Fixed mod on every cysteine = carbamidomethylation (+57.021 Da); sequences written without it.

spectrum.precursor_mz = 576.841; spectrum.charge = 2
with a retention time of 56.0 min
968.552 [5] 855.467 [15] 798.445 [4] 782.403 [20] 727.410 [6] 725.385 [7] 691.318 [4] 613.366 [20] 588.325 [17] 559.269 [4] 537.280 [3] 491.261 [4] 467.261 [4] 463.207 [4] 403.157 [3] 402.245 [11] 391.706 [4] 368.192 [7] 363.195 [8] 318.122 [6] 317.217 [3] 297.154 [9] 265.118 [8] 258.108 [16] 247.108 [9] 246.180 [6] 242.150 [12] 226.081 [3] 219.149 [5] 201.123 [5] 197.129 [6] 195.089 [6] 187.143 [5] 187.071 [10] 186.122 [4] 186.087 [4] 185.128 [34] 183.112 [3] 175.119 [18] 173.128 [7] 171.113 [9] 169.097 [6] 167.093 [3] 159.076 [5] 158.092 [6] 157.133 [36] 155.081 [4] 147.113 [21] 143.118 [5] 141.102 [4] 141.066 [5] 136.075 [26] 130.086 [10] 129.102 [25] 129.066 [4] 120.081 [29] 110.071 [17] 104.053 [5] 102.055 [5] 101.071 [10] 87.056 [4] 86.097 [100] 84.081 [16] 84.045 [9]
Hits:
* IALGANPAQAVK | near certain, 99%
Calculated mass: 1151.6663 Da; Measured neutral mass: 1151.667 Da; Termini: one end was not made by the enzyme
Ions assigned: 84.045 (imm Q-NH3), 84.081 (imm K-NH3), 86.097 (imm L/I), 87.056 (imm N), 101.071 (imm Q), 129.102 (y1-H2O), 130.086 (y1-NH3), 147.113 (y1), 157.133 (a2), 185.128 (b2), 242.150 (int ALG), 246.180 (y2), 297.154 (int PAQ), 317.217 (y3), 368.192 (int PAQA), 467.261 (int PAQAV), 613.366 (y6), 727.410 (y7), 798.445 (y8), 855.467 (y9), 968.552 (y10)

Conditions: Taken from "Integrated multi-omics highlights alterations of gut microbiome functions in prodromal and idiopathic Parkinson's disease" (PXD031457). Experimental condition: organism: human gut metagenome; material: feces. Protease for the digest: trypsin. Instrument = Q Exactive HF.